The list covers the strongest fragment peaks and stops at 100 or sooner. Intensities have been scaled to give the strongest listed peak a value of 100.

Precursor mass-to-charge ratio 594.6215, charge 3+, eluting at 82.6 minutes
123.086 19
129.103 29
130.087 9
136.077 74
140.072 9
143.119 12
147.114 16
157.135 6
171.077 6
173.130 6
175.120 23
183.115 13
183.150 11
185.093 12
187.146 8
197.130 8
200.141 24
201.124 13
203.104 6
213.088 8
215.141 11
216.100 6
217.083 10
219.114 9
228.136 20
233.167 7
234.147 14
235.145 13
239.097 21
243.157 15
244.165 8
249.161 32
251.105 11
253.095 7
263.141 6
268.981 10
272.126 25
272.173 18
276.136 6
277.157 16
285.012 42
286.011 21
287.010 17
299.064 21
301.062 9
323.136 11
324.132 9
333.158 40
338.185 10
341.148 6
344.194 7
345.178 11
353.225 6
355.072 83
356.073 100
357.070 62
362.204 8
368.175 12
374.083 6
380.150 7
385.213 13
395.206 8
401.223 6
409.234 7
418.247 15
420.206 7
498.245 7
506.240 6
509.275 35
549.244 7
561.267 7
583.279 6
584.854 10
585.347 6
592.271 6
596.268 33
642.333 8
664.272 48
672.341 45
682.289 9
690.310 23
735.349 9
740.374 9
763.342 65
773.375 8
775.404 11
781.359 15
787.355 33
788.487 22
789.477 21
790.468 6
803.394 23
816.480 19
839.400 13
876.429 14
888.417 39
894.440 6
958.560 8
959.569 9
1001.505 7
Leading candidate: ETQAHDVLTDYFQSK
Match confidence: near certain, 99%
Chemical formula: C78H116N20O28
Calculated mass: 1780.8268 Da
Precursor error: +8.9 ppm
Backbone bonds with an ion: 9 of 14
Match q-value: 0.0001
Identified fragments: 129.103 = y1-H2O, 130.087 = y1-NH3, 136.077 = imm(Y), 147.114 = y1, 203.104 = a2, 213.088 = b2-H2O, 234.147 = y2, 324.132 = internal AHD, 341.148 = b3-H2O, 344.194 = y3-H2O, 345.178 = y3-NH3, 362.204 = y3, 380.150 = internal TDY, 498.245 = b9^2+, 509.275 = y4, 549.244 = b5-H2O, 664.272 = b6-H2O, 672.341 = y5, 682.289 = b6, 763.342 = b7-H2O, 781.359 = b7, 876.429 = b8-H2O, 888.417 = y7, 894.440 = b8, 1001.505 = y8

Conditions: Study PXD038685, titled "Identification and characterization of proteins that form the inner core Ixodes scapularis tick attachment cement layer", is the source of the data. Species in the dataset: Ixodes scapularis and Oryctolagus cuniculus. The study identifies proteins forming the inner core layer of Ixodes scapularis attachment cement, aiming to find targets whose disruption would prevent tick feeding. Cement was isolated by laser-capture microdissection from cryosections of rabbit skin biopsies at sites where adult female ticks had been attached for 6 h or 24 h, and proteins were identified by LC-MS/MS, with unfed tick mouthparts used for comparison. Digested with trypsin. Acquisition was done on Q Exactive HF.